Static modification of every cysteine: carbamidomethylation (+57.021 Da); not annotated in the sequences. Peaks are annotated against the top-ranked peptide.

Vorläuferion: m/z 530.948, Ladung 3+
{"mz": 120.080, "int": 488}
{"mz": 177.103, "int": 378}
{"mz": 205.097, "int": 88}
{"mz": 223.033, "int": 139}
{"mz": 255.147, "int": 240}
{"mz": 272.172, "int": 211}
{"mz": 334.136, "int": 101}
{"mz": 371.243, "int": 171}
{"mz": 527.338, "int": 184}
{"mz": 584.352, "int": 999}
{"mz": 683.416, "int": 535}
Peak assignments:
ion	m/z
y2 +PR	272.172
y3 +V	371.243
y5 +GV	527.338
y6 +G	584.352
y7 +V	683.416
b2 +GF	205.097
b3 +E	334.136
y2-NH3	255.147
a2	177.103
Imm-F	120.080
Best candidate: GFEFENAIVGGVVPR
P(correct): 99%
Not ruled out: -
Formula: C73H111N19O21
Intensity explained: 96%
Bond coverage: 7 of 14
Protein: Elongation factor G (fusA, Q04MH7)
Protein positions: 520-534

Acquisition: The study covers Streptococcus pneumoniae TIGR4 and Streptococcus pneumoniae D39. The sample: strain: D39; genotype: wild type; material: cell lysate; extract: size-exclusion fractions 4-5, >10 kDa, SDS-PAGE band. Proteolysis was carried out with trypsin. Instrument used: Q Exactive HF.